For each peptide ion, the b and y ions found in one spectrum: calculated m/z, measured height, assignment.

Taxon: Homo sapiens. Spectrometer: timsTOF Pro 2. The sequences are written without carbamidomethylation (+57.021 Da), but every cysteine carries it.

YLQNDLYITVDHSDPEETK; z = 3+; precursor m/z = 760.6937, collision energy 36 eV
moz=578.759 | intensity=100.0 | annotation=y(10)^2
moz=747.367 | intensity=98.8 | annotation=b(6)
moz=685.825 | intensity=78.6 | annotation=y(12)^2
moz=823.899 | intensity=76.2 | annotation=y(14)^2
moz=1002.463 | intensity=67.9 | annotation=y(17)^2
moz=629.283 | intensity=64.3 | annotation=y(11)^2
moz=718.325 | intensity=63.1 | annotation=y(6)
moz=1059.005 | intensity=59.5 | annotation=y(18)^2
moz=1257.559 | intensity=58.3 | annotation=y(11)
moz=1156.512 | intensity=52.4 | annotation=y(10)
moz=767.357 | intensity=50.0 | annotation=y(13)^2
moz=1338.658 | intensity=39.3 | annotation=b(11)
moz=942.416 | intensity=38.1 | annotation=y(8)
moz=634.283 | intensity=34.5 | annotation=b(5)
moz=603.298 | intensity=33.3 | annotation=y(5)
moz=938.434 | intensity=29.8 | annotation=y(16)^2
moz=277.155 | intensity=22.6 | annotation=b(2)
moz=1057.443 | intensity=13.1 | annotation=y(9)
moz=881.413 | intensity=10.7 | annotation=y(15)^2

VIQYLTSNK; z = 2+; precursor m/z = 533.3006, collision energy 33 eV
moz=341.218 | intensity=100.0 | annotation=b(3)
moz=562.320 | intensity=88.4 | annotation=y(5)
moz=449.235 | intensity=71.6 | annotation=y(4)
moz=261.156 | intensity=68.4 | annotation=y(2)
moz=725.383 | intensity=64.2 | annotation=y(6)
moz=966.525 | intensity=48.4 | annotation=y(8)
moz=348.188 | intensity=42.1 | annotation=y(3)
moz=853.441 | intensity=10.5 | annotation=y(7)
moz=805.445 | intensity=9.5 | annotation=b(7)

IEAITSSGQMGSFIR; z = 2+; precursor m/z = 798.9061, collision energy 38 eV
moz=982.477 | intensity=100.0 | annotation=y(9)
moz=243.134 | intensity=78.1 | annotation=b(2)
moz=579.325 | intensity=75.6 | annotation=y(5)
moz=288.203 | intensity=71.2 | annotation=y(2)
moz=1170.557 | intensity=61.9 | annotation=y(11)
moz=427.255 | intensity=56.9 | annotation=b(4)
moz=314.171 | intensity=51.9 | annotation=b(3)
moz=1069.510 | intensity=46.9 | annotation=y(10)
moz=435.271 | intensity=46.2 | annotation=y(3)
moz=528.303 | intensity=43.8 | annotation=b(5)
moz=615.335 | intensity=43.8 | annotation=b(6)
moz=710.365 | intensity=37.5 | annotation=y(6)
moz=522.303 | intensity=35.0 | annotation=y(4)
moz=702.367 | intensity=28.1 | annotation=b(7)
moz=1283.641 | intensity=28.1 | annotation=y(12)
moz=759.388 | intensity=26.9 | annotation=b(8)
moz=1018.487 | intensity=23.8 | annotation=b(10)
moz=895.445 | intensity=18.8 | annotation=y(8)
moz=1483.721 | intensity=15.6 | annotation=y(14)
moz=887.447 | intensity=15.0 | annotation=b(9)
moz=1354.678 | intensity=14.4 | annotation=y(13)
moz=1162.541 | intensity=13.1 | annotation=b(12)
moz=838.424 | intensity=11.9 | annotation=y(7)

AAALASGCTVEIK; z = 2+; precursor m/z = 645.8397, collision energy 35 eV
moz=214.119 | intensity=100.0 | annotation=b(3)
moz=893.440 | intensity=63.0 | annotation=y(8)
moz=1219.635 | intensity=55.5 | annotation=y(12)
moz=964.477 | intensity=52.1 | annotation=y(9)
moz=1148.598 | intensity=41.2 | annotation=y(11)
moz=1077.561 | intensity=33.6 | annotation=y(10)
moz=589.356 | intensity=29.4 | annotation=y(5)
moz=806.408 | intensity=18.5 | annotation=y(7)

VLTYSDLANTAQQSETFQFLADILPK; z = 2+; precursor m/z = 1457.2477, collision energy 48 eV
moz=863.451 | intensity=100.0 | annotation=b(8)
moz=769.482 | intensity=94.4 | annotation=y(7)
moz=357.250 | intensity=88.7 | annotation=y(3)
moz=470.334 | intensity=78.9 | annotation=y(4)
moz=564.303 | intensity=33.8 | annotation=b(5)
moz=977.494 | intensity=32.4 | annotation=b(9)
moz=1078.542 | intensity=29.6 | annotation=b(10)
moz=1405.696 | intensity=29.6 | annotation=b(13)

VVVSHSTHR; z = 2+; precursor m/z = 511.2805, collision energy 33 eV
moz=724.349 | intensity=100.0 | annotation=y(6)
moz=500.258 | intensity=94.5 | annotation=y(4)
moz=413.226 | intensity=63.3 | annotation=y(3)
moz=710.383 | intensity=56.9 | annotation=b(7)
moz=823.417 | intensity=52.3 | annotation=y(7)
moz=922.485 | intensity=39.5 | annotation=y(8)
moz=637.316 | intensity=24.8 | annotation=y(5)

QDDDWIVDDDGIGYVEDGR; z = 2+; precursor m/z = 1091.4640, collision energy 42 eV
moz=795.363 | intensity=100.0 | annotation=y(7)
moz=773.310 | intensity=74.3 | annotation=b(6)
moz=1409.618 | intensity=72.4 | annotation=y(13)
moz=359.120 | intensity=70.5 | annotation=b(3)
moz=738.342 | intensity=65.7 | annotation=y(6)
moz=476.210 | intensity=61.9 | annotation=y(4)
moz=987.405 | intensity=22.9 | annotation=b(8)
moz=1195.523 | intensity=20.9 | annotation=y(11)

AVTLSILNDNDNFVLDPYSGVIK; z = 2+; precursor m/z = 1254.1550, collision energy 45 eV
moz=698.445 | intensity=100.0 | annotation=b(7)
moz=812.488 | intensity=100.0 | annotation=b(8)
moz=385.245 | intensity=75.0 | annotation=b(4)
moz=416.287 | intensity=72.3 | annotation=y(4)
moz=1695.822 | intensity=71.4 | annotation=y(15)
moz=503.319 | intensity=69.6 | annotation=y(5)
moz=585.361 | intensity=69.6 | annotation=b(6)
moz=472.277 | intensity=65.2 | annotation=b(5)
moz=878.462 | intensity=51.8 | annotation=y(8)
moz=1516.764 | intensity=46.4 | annotation=b(14)
moz=763.435 | intensity=42.8 | annotation=y(7)
moz=1351.726 | intensity=42.8 | annotation=y(12)
moz=1090.614 | intensity=33.9 | annotation=y(10)
moz=1629.848 | intensity=33.0 | annotation=b(15)
moz=991.546 | intensity=31.2 | annotation=y(9)
moz=1041.557 | intensity=17.0 | annotation=b(10)

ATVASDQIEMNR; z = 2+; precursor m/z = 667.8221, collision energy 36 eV
moz=343.198 | intensity=100.0 | annotation=b(4)
moz=790.388 | intensity=70.8 | annotation=y(6)
moz=992.447 | intensity=66.7 | annotation=y(8)
moz=549.245 | intensity=64.6 | annotation=y(4)
moz=786.399 | intensity=58.3 | annotation=b(8)
moz=905.415 | intensity=58.3 | annotation=y(7)
moz=1063.484 | intensity=49.0 | annotation=y(9)
moz=662.329 | intensity=36.5 | annotation=y(5)
moz=1162.552 | intensity=25.0 | annotation=y(10)

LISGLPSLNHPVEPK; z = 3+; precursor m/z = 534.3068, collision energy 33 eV
moz=569.329 | intensity=100.0 | annotation=y(5)
moz=1020.547 | intensity=83.6 | annotation=y(9)
moz=820.431 | intensity=76.1 | annotation=y(7)
moz=559.304 | intensity=74.6 | annotation=y(10)^2
moz=1117.600 | intensity=74.6 | annotation=y(10)
moz=472.277 | intensity=68.7 | annotation=y(4)
moz=706.388 | intensity=61.2 | annotation=y(6)